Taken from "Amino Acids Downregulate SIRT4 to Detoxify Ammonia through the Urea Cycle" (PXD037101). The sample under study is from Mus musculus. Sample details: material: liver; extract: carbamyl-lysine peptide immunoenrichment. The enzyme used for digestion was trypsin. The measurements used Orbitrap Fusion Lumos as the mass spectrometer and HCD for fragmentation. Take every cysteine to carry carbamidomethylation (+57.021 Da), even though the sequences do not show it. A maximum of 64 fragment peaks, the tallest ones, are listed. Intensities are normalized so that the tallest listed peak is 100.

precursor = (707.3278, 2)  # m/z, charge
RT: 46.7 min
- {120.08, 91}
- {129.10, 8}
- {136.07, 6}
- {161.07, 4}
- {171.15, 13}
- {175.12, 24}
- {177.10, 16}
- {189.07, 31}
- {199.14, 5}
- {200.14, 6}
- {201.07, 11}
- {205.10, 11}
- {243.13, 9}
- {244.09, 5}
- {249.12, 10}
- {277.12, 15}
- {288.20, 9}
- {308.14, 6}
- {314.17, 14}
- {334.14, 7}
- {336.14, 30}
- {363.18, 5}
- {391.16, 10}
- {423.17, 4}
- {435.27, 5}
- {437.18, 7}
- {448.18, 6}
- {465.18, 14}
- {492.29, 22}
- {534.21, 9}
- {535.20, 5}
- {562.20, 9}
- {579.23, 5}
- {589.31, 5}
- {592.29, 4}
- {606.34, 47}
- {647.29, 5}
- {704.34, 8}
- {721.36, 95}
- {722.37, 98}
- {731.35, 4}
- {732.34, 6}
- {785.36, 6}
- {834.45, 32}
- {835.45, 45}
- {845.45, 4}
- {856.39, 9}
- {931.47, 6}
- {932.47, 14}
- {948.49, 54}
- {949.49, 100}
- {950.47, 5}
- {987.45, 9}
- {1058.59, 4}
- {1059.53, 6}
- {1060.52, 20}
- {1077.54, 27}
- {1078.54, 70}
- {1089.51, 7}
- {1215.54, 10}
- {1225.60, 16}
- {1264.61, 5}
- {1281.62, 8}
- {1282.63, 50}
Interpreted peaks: [(175.12, "y1"), (288.20, "y2"), (435.27, "y3"), (492.29, "y4"), (606.34, "y5"), (721.36, "y6"), (834.45, "y7"), (948.49, "y8"), (1077.54, "y9"), (1281.62, "y11"), (189.07, "b2"), (336.14, "b3"), (465.18, "b4"), (579.23, "b5"), (589.31, "y5-NH3"), (704.34, "y6-NH3"), (931.47, "y8-NH3"), (1059.53, "y9-H2O"), (1060.52, "y9-NH3"), (1264.61, "y11-NH3"), (562.20, "b5-NH3"), (161.07, "a2"), (308.14, "a3"), (437.18, "a4"), (177.10, "GF-CO internal"), (205.10, "GF internal"), (249.12, "FE-CO internal"), (277.12, "FE internal"), (334.14, "GFE internal"), (391.16, "FEN internal"), (120.08, "Imm-F"), (722.37, "y6 M+1"), (835.45, "y7 M+1"), (932.47, "y8-NH3 M+1"), (949.49, "y8 M+1"), (1078.54, "y9 M+1")]
Rank 1: MGFENIDNGFLR isolated at M+1
Assignment confidence: 90%
Alternative assignments: nothing close
Modifications: none
Cleavages seen: 11 of 11
Protein: Peroxisomal acyl-coenzyme A oxidase 2 (Acox2, Q9QXD1)
Position in protein: 245-256
Organism: Mus musculus